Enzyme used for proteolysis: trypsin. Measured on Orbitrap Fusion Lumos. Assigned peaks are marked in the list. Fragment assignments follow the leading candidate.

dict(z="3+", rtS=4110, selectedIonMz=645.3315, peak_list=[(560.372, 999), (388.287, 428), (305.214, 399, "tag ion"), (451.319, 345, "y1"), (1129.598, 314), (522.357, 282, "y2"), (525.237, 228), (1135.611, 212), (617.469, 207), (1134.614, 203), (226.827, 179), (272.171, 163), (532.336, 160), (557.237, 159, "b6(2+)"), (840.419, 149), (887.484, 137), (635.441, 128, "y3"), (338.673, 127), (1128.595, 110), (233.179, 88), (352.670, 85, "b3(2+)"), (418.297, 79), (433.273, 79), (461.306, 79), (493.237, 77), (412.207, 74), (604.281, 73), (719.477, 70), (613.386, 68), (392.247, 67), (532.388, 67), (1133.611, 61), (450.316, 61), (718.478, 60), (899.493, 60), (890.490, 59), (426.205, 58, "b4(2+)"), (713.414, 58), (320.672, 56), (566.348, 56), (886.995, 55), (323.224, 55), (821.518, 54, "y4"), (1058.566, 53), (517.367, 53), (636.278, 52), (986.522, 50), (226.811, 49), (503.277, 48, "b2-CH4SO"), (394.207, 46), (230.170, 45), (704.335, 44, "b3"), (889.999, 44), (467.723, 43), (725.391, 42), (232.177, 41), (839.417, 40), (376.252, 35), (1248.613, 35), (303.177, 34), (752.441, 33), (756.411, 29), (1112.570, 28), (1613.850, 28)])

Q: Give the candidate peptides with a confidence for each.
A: [+304.2071]-M[+15.9949]DHFM[+15.9949]DWLAK[+304.2071] (0.99)